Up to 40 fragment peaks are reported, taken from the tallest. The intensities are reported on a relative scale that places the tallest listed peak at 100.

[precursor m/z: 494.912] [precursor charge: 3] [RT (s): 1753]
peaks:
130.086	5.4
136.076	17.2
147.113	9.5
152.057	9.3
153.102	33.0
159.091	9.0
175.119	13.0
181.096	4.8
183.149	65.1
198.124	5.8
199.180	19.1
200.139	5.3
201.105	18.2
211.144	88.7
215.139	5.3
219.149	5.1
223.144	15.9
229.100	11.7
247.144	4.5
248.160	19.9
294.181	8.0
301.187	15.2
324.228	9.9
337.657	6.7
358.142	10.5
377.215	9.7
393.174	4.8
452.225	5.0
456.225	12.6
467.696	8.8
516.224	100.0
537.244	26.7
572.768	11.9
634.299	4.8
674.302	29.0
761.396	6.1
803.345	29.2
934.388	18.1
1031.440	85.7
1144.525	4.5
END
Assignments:
175.119 → y1 +R
377.215 → y3 +TT
537.244 → y4 +C[Carbamidomethyl]
674.302 → y5 +H
337.657 → y5²⁺
803.345 → y6 +E
934.388 → y7 +M
467.696 → y7²⁺
1031.440 → y8 +P
516.224 → y8²⁺
1144.525 → y9 +I
572.768 → y9²⁺
452.225 → y11³⁺ +PL
393.174 → y6-H2O²⁺
198.124 → a2
183.149 → PL-CO internal
201.105 → PM-CO internal
211.144 → PL internal
229.100 → PM internal
324.228 → PLI internal
358.142 → PME internal
Peptide: [Carbamidomethyl]-APLIPMEHC[Carbamidomethyl]TTR
How sure: leaning, 70%

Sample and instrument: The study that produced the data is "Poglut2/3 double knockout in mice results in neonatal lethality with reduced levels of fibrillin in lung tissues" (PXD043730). The analysed material came from Mus musculus. Protease: trypsin. Spectra from Q Exactive, fragmentation method HCD.